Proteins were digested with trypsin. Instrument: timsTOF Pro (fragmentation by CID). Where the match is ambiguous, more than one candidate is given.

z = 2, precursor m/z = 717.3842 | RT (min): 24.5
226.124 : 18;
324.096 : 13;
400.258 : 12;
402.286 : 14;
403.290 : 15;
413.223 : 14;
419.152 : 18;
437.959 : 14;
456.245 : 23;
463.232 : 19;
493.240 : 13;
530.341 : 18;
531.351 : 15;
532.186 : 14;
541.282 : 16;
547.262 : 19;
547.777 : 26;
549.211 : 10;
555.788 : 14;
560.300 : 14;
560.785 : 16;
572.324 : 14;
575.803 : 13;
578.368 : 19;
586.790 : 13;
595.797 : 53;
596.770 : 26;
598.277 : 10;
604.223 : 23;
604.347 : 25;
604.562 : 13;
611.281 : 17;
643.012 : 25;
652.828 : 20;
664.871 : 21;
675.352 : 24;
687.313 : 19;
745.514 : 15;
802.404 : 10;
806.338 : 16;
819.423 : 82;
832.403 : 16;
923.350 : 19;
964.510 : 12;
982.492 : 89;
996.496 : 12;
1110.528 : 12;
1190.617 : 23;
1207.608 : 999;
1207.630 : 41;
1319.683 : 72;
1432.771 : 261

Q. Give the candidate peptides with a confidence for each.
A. LLPQYC(+57.02)EQVKR
Conf.: 99%

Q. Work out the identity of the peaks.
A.
1207.608 → y9
982.492 → y7
819.423 → y6
595.797 → y9-17^2+
547.262 → y8-17^2+
530.341 → y4
402.286 → y3
1110.528 → y8
802.404 → y6-17

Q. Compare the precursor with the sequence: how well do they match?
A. The expected m/z is 717.3821, making the error +2.9 ppm.

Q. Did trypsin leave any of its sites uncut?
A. Yes, 1; the enzyme did not cut after K10.